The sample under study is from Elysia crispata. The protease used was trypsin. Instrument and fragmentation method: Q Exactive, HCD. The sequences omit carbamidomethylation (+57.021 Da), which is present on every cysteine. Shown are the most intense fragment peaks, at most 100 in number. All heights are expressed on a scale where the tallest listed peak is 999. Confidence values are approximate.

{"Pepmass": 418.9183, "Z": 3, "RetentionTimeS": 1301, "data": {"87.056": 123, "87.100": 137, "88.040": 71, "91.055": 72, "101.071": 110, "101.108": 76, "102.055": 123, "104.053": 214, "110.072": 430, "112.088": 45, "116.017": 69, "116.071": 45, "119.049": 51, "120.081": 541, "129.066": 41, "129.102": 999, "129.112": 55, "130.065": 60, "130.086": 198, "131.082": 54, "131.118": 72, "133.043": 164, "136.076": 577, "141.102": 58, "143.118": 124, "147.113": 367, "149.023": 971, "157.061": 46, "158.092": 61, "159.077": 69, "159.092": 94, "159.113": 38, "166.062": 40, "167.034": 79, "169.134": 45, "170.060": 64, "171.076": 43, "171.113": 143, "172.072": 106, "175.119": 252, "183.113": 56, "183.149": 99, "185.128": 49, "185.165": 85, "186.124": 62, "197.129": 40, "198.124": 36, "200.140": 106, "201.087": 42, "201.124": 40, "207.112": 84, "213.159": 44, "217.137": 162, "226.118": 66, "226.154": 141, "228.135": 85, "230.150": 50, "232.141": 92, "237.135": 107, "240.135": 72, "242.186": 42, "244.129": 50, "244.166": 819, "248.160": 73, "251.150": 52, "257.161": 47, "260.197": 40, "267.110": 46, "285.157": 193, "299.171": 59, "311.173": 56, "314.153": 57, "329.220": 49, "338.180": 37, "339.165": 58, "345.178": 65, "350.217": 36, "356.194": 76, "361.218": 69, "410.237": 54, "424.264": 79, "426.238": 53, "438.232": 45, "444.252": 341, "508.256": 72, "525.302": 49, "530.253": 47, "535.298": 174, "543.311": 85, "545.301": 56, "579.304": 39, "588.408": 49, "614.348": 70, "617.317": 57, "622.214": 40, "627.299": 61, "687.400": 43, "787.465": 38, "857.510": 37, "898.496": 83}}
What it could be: {"IGNLAVVTKDPK": "secure, 98%"}
Monoisotopic mass: 1253.7343 Da | Matched intensity: 28% | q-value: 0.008 | Neutral mass: 1253.733 Da | Order not shown by the fragments: I1-G2, A5-V6, V7-D10
Assigned peaks:
y1-H2O	129.102
y2	244.166
y1	147.113
y1-NH3	130.086
b3	285.157
b2	171.113
y2-H2O	226.154
a2	143.118
N immonium	87.056
K immonium	101.108
D immonium	88.040
a3	257.161
y6	687.400
y8	857.510